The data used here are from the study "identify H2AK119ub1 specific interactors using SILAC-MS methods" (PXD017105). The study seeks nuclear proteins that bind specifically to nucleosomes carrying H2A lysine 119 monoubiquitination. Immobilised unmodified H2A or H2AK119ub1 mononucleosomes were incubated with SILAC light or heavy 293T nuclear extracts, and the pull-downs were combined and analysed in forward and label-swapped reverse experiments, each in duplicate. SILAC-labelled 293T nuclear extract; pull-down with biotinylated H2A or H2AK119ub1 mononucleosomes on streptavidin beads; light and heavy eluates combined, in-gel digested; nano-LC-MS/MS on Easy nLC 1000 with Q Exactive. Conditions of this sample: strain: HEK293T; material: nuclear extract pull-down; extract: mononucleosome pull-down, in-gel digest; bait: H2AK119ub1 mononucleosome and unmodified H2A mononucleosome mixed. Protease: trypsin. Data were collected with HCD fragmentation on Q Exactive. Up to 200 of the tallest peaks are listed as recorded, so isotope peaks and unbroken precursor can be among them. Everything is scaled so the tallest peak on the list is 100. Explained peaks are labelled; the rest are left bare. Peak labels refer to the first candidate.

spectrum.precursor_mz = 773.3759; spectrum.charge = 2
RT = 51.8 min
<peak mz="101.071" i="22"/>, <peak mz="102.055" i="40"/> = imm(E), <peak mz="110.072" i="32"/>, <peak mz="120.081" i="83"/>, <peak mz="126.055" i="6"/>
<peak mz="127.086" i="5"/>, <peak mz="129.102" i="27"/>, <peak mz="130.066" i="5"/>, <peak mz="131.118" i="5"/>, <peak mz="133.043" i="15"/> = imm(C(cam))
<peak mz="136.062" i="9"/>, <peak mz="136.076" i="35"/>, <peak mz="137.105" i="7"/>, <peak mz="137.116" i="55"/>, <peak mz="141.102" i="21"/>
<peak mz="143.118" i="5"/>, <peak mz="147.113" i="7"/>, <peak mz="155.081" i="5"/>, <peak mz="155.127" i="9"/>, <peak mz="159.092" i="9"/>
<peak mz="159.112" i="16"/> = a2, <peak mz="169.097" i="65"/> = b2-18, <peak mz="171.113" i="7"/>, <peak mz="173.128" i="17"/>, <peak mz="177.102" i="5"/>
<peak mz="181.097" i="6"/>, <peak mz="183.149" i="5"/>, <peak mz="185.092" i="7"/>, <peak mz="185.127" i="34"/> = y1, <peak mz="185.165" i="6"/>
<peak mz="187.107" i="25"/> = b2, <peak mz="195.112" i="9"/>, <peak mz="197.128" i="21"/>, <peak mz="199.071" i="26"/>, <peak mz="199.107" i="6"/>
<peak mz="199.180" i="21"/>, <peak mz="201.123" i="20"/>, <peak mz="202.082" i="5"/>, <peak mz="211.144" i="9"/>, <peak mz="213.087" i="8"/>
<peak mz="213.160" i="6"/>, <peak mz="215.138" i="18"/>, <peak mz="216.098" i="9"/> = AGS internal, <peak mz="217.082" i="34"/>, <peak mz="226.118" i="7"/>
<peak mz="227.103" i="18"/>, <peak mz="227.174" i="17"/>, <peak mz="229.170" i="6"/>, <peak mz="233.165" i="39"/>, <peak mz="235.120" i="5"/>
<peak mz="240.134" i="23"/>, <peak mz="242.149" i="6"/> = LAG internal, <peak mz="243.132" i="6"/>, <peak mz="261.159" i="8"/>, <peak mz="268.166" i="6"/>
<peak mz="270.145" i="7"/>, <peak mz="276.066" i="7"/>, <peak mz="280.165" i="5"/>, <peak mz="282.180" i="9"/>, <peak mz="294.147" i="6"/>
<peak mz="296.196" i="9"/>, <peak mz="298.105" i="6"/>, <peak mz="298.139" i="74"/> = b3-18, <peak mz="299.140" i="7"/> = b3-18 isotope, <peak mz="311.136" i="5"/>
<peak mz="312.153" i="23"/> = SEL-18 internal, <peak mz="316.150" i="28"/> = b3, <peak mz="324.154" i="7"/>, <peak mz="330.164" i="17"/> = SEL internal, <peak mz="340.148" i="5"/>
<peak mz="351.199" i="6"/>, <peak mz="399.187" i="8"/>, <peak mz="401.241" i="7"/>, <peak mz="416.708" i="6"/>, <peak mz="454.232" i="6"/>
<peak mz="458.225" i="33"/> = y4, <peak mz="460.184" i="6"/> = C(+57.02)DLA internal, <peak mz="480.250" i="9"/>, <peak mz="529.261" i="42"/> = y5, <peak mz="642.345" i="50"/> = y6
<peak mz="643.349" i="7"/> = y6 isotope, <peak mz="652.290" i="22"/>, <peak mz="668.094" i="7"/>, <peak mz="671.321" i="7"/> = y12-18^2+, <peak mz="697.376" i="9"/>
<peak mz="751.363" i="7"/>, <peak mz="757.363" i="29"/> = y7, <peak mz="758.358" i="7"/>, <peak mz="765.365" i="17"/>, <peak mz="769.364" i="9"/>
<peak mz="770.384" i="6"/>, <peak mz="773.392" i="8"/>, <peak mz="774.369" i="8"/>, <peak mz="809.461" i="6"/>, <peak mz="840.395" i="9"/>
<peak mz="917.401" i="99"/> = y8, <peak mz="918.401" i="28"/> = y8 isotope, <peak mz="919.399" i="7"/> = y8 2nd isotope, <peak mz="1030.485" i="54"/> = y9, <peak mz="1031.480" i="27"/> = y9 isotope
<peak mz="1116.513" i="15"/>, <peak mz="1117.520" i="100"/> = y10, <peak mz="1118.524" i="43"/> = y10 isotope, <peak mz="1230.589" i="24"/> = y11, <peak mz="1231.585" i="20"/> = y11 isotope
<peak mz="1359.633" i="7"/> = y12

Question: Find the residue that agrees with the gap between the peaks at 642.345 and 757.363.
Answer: Spacing 115.018 -> aspartate (D), residue mass 115.027.

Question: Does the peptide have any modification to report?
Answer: Yes: carbamidomethylation on C7 and a heavy SILAC label on R14.

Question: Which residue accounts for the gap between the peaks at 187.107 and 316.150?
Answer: The gap amounts to 129.043; the matching residue is glutamate (E) at residue mass 129.043.

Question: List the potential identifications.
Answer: VSELSLC(+57.02)DLAGSER(+10.01) (confidence 0.99)

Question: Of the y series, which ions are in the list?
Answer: y1, y4, y5, y6, y7, y8, y9, y10, y11 and y12.

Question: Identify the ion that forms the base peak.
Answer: Assignment for m/z 1117.520: y10, i.e. the last 10 residues (SLCDLAGSER), charge 1+.

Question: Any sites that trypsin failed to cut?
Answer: The peptide contains none.

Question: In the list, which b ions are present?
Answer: b2 and b3.